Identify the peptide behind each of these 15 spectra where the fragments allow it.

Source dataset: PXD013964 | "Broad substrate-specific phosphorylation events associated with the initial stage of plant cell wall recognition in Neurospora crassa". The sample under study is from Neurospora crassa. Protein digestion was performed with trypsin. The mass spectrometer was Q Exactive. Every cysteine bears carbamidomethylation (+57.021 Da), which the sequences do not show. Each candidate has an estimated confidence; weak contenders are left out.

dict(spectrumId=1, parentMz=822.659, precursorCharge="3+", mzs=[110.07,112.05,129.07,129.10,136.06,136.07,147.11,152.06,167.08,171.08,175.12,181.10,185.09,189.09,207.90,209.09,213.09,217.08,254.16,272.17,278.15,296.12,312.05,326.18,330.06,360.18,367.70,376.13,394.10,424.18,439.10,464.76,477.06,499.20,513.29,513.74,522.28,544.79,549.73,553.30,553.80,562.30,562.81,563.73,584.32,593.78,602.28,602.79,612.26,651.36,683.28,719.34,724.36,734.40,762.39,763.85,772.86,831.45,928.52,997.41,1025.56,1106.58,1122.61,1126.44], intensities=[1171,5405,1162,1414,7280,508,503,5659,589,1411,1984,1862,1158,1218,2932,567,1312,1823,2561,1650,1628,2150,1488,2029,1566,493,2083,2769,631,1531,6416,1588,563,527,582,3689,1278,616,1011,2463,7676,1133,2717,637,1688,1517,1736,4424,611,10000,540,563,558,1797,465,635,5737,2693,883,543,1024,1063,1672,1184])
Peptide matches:
- TDPDTMHTSSGT[Phospho]EPPT[Phospho]PPNAPR (prob. 30%)
- TDPDTMHTS[Phospho]SGTEPPT[Phospho]PPNAPR (prob. 20%)
- TDPDTMHTSS[Phospho]GTEPPT[Phospho]PPNAPR (prob. 15%)
- TDPDTMHT[Phospho]SSGTEPPT[Phospho]PPNAPR (prob. 10%)
Too few site-determining ions to place the modification firmly.
Explained peaks for the first candidate: y1 175.12; y2 272.17; y6 651.36; y6^2 326.18; y9^2 513.74; b2 217.08; y2-H2O 254.16; y7-H3PO4 734.40; y7-H3PO4^2 367.70; y8-H3PO4 831.45; y9-H3PO4^2 464.76; b3-H2O 296.12; a2 189.09; internal-PPT[Phospho] 376.13; internal-PDTMHT 683.28; immonium H 110.07

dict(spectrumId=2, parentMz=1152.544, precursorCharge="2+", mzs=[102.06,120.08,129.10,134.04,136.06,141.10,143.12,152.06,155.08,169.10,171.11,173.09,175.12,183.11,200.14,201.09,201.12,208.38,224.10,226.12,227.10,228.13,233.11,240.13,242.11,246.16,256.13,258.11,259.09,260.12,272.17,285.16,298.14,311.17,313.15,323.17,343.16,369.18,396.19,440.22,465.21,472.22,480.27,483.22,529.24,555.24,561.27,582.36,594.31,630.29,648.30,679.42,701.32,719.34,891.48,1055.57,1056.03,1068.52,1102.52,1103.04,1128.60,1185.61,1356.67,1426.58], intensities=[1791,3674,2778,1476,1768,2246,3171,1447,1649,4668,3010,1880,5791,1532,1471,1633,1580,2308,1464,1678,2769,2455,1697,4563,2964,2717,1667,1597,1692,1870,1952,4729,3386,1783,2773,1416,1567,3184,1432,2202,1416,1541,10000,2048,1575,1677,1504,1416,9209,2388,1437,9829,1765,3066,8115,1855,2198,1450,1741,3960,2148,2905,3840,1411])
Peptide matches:
- SATATSFAIGNGPAS[Phospho]PTVNPHAR (prob. 90%)
Share of listed intensity explained: 40%
Explained peaks: y1 175.12; y2 246.16; y4 480.27; y5 594.31; y8 891.48; b3 260.12; y11-H3PO4 1128.60; y12-H3PO4 1185.61; y14-H3PO4 1356.67; b3-H2O 242.11; b4-H2O 313.15; b7-H2O 648.30; b8-H2O 719.34; internal-GPA 226.12; internal-IGN 285.16; internal-VNP 311.17; immonium F 120.08

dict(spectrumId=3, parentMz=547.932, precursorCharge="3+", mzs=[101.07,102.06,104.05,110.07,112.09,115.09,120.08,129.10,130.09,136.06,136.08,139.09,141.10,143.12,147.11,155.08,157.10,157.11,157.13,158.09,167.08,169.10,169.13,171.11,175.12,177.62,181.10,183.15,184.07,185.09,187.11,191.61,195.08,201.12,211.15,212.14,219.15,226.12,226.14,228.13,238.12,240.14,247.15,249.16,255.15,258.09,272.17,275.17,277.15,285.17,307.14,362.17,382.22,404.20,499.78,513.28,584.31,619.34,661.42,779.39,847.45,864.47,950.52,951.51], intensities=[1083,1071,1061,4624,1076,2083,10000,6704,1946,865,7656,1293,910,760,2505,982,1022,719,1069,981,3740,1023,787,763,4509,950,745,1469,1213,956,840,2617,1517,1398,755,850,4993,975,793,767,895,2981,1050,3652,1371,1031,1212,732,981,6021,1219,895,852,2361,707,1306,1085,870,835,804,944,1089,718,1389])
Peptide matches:
- YLLAGTGRS[Phospho]PAAPCK (prob. 95%)
Share of listed intensity explained: 26%
Explained peaks: y1 147.11; y2 307.14; y3 404.20; y4^2 238.12; b2 277.15; b6 619.34; y1-H2O 129.10; y1-NH3 130.09; a2 249.16; immonium R-NH3 112.09; immonium Y 136.08

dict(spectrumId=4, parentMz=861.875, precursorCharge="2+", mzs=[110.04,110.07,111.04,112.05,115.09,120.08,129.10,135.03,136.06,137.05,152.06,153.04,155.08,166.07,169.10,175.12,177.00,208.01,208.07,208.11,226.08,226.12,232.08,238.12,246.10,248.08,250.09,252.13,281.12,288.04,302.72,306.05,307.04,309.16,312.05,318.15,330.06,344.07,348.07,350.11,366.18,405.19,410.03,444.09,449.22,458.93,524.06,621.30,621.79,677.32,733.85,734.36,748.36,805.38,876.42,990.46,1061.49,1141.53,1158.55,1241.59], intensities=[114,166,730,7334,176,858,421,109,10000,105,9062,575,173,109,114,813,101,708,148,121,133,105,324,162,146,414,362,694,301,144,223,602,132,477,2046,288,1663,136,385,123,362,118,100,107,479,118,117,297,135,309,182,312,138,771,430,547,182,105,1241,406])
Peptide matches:
- GTGPAT[Phospho]PANAGATANTDR (prob. 90%)
Share of listed intensity explained: 13%
Explained peaks: y1 175.12; y6 677.32; y7 748.36; y8 805.38; y9 876.42; y10 990.46; y11 1061.49; y12 1158.55; y12-NH3 1141.53; y13-H3PO4 1241.59; y13-H3PO4^2 621.30; y16-H3PO4^2 733.85; b5-H2O 366.18; y16-H3PO4^2 isotope 734.36

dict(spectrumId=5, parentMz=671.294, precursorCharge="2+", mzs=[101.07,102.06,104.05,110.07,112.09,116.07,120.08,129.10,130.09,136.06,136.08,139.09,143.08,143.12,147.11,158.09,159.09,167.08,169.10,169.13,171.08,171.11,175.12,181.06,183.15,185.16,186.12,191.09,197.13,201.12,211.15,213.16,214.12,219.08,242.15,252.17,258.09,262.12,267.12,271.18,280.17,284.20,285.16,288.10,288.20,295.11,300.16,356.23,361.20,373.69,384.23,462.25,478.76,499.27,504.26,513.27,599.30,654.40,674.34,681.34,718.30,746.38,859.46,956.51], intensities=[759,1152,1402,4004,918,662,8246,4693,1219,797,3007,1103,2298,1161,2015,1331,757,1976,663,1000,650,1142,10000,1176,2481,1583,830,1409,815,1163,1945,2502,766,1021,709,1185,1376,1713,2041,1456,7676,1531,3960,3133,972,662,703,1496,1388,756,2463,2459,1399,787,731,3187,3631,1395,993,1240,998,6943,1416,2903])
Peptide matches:
- SMS[Phospho]PLFHTWR (prob. 99%)
Share of listed intensity explained: 47%
Explained peaks: y1 175.12; y2 361.20; y3 462.25; y4 599.30; y5 746.38; y5^2 373.69; y6 859.46; y7 956.51; y7^2 478.76; b2 219.08; y1-NH3 158.09; y8-H3PO4^2 513.27; b3-H3PO4 288.10; a2 191.09; internal-PL-CO 183.15; internal-PL 211.15; immonium M 104.05; immonium H 110.07; immonium R-NH3 112.09; immonium F 120.08; immonium W 159.09

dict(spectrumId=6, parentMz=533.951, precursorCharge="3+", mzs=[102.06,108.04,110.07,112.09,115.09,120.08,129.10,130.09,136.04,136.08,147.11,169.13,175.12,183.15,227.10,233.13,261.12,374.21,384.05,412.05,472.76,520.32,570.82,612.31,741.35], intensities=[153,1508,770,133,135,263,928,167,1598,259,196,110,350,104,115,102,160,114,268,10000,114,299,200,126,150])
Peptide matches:
- KRPDDELPEPYLK (prob. 90%)
Share of listed intensity explained: 13%
Explained peaks: y1 147.11; y4 520.32; b5 612.31; b6 741.35; y1-H2O 129.10; y1-NH3 130.09; immonium E 102.06; immonium R-NH3 112.09; immonium Y 136.08

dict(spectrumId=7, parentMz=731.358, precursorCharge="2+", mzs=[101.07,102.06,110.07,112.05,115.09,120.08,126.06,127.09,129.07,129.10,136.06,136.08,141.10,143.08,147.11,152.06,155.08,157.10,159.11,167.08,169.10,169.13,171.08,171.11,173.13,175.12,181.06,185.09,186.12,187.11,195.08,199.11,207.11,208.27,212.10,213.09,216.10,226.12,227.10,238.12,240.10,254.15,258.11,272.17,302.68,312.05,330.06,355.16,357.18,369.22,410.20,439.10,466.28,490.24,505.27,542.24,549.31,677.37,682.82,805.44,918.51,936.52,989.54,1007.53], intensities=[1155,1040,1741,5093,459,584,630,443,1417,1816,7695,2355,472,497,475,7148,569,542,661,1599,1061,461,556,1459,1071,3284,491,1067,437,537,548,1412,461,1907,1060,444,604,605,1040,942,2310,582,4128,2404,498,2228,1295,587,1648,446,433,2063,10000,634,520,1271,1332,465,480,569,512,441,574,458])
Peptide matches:
- SSTVALQQT[Phospho]PPPR (prob. 98%)
Share of listed intensity explained: 29%
Explained peaks: y1 175.12; y2 272.17; y3 369.22; y4 466.28; y5-H3PO4 549.31; y6-H3PO4 677.37; y7-H3PO4 805.44; y8-H3PO4 918.51; y9-H3PO4 989.54; b3-H2O 258.11; b4-H2O 357.18; immonium Q 101.07

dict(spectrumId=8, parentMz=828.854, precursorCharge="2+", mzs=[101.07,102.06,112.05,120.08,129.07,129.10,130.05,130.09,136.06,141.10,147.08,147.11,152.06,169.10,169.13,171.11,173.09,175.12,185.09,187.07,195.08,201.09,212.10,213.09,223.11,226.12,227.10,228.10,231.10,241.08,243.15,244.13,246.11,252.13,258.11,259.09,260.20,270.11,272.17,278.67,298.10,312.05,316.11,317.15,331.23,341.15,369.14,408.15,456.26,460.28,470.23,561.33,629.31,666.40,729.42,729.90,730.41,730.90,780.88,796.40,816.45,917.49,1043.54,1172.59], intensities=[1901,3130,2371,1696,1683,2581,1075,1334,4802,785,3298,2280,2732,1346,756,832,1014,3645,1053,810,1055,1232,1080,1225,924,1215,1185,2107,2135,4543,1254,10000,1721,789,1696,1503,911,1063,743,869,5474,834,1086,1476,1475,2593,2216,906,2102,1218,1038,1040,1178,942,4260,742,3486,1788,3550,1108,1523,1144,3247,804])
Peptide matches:
- EEGAEGS[Phospho]TSPATEALK (prob. 95%)
Share of listed intensity explained: 36%
Explained peaks: y1 147.11; y2 260.20; y3 331.23; y4 460.28; y5 561.33; y7 729.42; y8 816.45; y9 917.49; b2 259.09; b3 316.11; y1-H2O 129.10; y1-NH3 130.09; y11-H3PO4 1043.54; y12-H3PO4 1172.59; b2-H2O 241.08; b3-H2O 298.10; b4-H2O 369.14; a1 102.06; a2 231.10; internal-EGA 258.11

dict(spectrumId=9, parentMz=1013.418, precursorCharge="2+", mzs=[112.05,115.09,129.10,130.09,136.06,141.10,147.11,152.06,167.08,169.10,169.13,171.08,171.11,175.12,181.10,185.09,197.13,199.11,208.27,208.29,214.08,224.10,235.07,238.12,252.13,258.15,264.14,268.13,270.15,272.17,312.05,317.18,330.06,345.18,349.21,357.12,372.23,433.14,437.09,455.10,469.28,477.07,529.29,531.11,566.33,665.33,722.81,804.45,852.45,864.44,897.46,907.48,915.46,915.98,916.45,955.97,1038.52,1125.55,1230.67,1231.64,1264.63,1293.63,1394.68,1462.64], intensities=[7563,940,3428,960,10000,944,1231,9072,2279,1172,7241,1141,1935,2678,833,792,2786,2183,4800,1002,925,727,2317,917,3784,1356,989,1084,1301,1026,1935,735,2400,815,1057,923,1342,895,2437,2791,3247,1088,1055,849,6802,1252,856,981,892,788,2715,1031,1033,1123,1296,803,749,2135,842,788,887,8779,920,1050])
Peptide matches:
- SM[Oxidation]T[Phospho]DTTPASSSSTETSALR (prob. 50%)
- S[Phospho]M[Oxidation]TDTTPASSSSTETSALR (prob. 30%)
- SM[Oxidation]TDT[Phospho]TPASSSSTETSALR (prob. 5%)
Too few site-determining ions to place the modification firmly.
Explained peaks for the first candidate: y1 175.12; y8 864.44; y10 1038.52; y11 1125.55; y13 1293.63; y14 1394.68; b2 235.07; b4 531.11; b2-CH4SO 171.08; b4-H3PO4 433.14

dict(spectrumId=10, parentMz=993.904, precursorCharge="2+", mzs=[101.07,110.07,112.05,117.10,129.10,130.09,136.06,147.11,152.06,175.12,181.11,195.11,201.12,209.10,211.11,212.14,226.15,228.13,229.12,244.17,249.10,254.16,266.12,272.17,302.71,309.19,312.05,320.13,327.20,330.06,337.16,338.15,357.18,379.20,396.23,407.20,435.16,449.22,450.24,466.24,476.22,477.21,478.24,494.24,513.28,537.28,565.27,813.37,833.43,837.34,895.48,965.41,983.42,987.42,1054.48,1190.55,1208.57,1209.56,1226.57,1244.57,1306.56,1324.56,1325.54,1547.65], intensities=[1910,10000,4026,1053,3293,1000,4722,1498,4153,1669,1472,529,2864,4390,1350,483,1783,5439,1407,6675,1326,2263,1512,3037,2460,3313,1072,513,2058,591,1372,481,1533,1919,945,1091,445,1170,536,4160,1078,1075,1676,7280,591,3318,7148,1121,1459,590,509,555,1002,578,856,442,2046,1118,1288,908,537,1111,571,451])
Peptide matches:
- DIQHAPGS[Phospho]NPSSGFST[Phospho]PK (prob. 60%)
- DIQHAPGS[Phospho]NPSSGFS[Phospho]TPK (prob. 5%)
- DIQHAPGSNPS[Phospho]SGFST[Phospho]PK (prob. 5%)
Too few site-determining ions to place the modification firmly.
Explained peaks for the first candidate: y1 147.11; y2 244.17; y9 987.42; b2 229.12; b3 357.18; b4 494.24; b5 565.27; y1-H2O 129.10; y1-NH3 130.09; y2-H2O 226.15; y3-H3PO4 327.20; y13-H3PO4 1324.56; b2-H2O 211.11; b4-H2O 476.22; b4-NH3 477.21; a2 201.12; a4 466.24; a5 537.28; internal-QHA 337.16; internal-IQHA 450.24; immonium Q 101.07; immonium H 110.07

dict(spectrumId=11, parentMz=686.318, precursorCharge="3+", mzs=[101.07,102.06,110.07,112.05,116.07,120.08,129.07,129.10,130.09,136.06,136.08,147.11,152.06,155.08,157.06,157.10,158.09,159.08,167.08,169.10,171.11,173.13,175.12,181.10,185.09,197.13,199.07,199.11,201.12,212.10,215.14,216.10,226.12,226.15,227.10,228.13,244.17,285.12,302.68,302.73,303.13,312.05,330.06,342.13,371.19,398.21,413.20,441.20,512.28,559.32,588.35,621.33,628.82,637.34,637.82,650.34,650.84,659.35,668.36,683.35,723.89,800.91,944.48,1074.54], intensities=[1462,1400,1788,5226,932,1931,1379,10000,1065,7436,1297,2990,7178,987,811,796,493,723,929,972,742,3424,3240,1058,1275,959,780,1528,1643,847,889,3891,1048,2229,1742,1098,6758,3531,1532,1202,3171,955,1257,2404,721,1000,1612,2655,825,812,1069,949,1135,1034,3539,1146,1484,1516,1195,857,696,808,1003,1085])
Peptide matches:
- TNSIKPENGGTS[Phospho]RPIT[Phospho]PK (prob. 25%)
- TNSIKPENGGT[Phospho]SRPIT[Phospho]PK (prob. 15%)
- TNS[Phospho]IKPENGGTSRPIT[Phospho]PK (prob. 10%)
- TNSIKPENGGT[Phospho]S[Phospho]RPITPK (prob. 5%)
Too few site-determining ions to place the modification firmly.
Explained peaks for the first candidate: y1 147.11; y2 244.17; b2 216.10; b3 303.13; y1-H2O 129.10; y1-NH3 130.09; y2-H2O 226.15; b2-NH3 199.07; b3-H2O 285.12; b4-H2O 398.21; immonium E 102.06

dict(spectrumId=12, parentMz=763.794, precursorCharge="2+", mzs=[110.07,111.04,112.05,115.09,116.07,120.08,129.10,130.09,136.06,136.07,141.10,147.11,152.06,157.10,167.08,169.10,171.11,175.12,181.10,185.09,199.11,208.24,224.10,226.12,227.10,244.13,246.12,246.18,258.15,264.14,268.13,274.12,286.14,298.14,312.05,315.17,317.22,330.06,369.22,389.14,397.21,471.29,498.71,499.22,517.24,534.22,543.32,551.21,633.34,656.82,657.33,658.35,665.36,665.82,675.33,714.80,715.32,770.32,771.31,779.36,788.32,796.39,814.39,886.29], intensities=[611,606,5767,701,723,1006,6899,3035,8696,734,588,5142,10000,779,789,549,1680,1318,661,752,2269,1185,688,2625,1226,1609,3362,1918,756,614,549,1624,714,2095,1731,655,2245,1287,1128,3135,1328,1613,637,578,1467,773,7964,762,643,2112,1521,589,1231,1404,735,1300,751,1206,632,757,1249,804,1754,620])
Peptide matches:
- GS[Phospho]FDKS[Phospho]SDPEAVK (prob. 55%)
- GS[Phospho]FDKSS[Phospho]DPEAVK (prob. 40%)
Too few site-determining ions to place the modification firmly.
Explained peaks for the first candidate: y1 147.11; y2 246.18; y3 317.22; y5 543.32; y6 658.35; y1-H2O 129.10; y1-NH3 130.09; y8-H3PO4 814.39; b3-H3PO4 274.12; b4-H3PO4 389.14; b5-H3PO4 517.24; b8-H3PO4 886.29; internal-PEA 298.14; internal-PEAV 397.21; immonium F 120.08

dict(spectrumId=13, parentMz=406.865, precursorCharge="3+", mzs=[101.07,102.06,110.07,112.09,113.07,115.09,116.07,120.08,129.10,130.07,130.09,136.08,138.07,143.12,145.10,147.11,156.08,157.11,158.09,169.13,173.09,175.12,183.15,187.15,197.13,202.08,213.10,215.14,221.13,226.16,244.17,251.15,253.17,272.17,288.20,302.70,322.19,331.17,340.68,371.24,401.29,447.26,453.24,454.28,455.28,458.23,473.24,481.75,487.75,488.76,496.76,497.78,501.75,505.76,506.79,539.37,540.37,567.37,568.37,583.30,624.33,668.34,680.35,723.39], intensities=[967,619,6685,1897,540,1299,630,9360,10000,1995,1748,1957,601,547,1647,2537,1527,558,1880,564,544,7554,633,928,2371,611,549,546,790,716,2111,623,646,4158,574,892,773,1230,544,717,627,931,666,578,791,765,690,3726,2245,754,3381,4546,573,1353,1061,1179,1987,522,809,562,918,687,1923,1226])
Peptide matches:
- KSS[Phospho]RPNFFR (prob. 80%)
- KS[Phospho]SRPNFFR (prob. 20%)
Too few site-determining ions to place the modification firmly.
Explained peaks for the first candidate: y1 175.12; y2 322.19; y4 583.30; y5 680.35; y5^2 340.68; y1-H2O 157.11; y1-NH3 158.09; y7-H3PO4^2 453.24; y8-H3PO4^2 496.76; b4-H3PO4^2 221.13; immonium R-NH3 112.09; immonium F 120.08

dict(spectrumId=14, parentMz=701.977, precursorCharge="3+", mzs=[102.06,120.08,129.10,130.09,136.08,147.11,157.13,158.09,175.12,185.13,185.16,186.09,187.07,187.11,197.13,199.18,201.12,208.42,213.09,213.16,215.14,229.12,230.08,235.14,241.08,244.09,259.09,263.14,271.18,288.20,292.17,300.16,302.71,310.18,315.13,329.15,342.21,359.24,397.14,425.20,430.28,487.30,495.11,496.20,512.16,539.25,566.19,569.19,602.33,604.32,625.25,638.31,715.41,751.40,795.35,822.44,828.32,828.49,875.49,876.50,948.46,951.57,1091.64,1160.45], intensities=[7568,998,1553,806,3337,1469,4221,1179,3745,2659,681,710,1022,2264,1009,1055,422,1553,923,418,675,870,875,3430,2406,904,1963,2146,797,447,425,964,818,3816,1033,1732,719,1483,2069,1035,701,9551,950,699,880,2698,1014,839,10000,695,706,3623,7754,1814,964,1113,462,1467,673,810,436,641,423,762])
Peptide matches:
- YVANS[Phospho]GSSDGEEIIDGAALR (prob. 35%)
- YVANSGS[Phospho]SDGEEIIDGAALR (prob. 25%)
- YVANSGSS[Phospho]DGEEIIDGAALR (prob. 25%)
Too few site-determining ions to place the modification firmly.
Explained peaks for the first candidate: y1 175.12; y2 288.20; y3 359.24; y4 430.28; y5 487.30; y6 602.33; y7 715.41; y8 828.49; b2 263.14; y1-NH3 158.09; y2-NH3 271.18; y3-NH3 342.21; a2 235.14; internal-AL-CO 157.13; internal-AL 185.13; internal-AN 186.09; internal-GE 187.07; internal-ID-CO 201.12; internal-ID 229.12; internal-EE-H2O 241.08; internal-DGA 244.09; internal-EE 259.09; internal-DGAA 315.13; immonium E 102.06; immonium Y 136.08

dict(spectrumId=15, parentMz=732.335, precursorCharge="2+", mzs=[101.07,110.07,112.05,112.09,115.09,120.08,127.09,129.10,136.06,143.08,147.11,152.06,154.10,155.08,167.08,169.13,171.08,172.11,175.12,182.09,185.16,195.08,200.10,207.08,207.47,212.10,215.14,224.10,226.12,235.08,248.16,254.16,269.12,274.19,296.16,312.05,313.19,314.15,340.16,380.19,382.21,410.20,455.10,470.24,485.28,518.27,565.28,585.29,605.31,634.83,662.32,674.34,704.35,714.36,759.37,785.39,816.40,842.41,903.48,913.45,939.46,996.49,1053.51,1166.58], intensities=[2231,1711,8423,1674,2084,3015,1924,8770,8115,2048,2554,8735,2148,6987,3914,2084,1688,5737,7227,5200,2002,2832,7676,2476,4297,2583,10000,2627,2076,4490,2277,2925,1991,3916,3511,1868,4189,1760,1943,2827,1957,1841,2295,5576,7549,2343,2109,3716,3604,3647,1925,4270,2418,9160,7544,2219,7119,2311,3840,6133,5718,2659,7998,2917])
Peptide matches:
- QAIGGPGAGGDAAS[Phospho]VR (prob. 99%)
Share of listed intensity explained: 38%
Explained peaks: y1 175.12; y2 274.19; b2 200.10; b3 313.19; y5-H3PO4 485.28; y8-H3PO4 714.36; y9-H3PO4 785.39; y10-H3PO4 842.41; y11-H3PO4 939.46; y11-H3PO4^2 470.24; y12-H3PO4 996.49; y13-H3PO4 1053.51; y14-H3PO4 1166.58; b2-H2O 182.09; b3-NH3 296.16; b5-NH3 410.20; a1 101.07; a2 172.11; internal-GGP 212.10; internal-PGA 226.12; internal-GGPG 269.12; internal-PGAGG 340.16; immonium R-NH3 112.09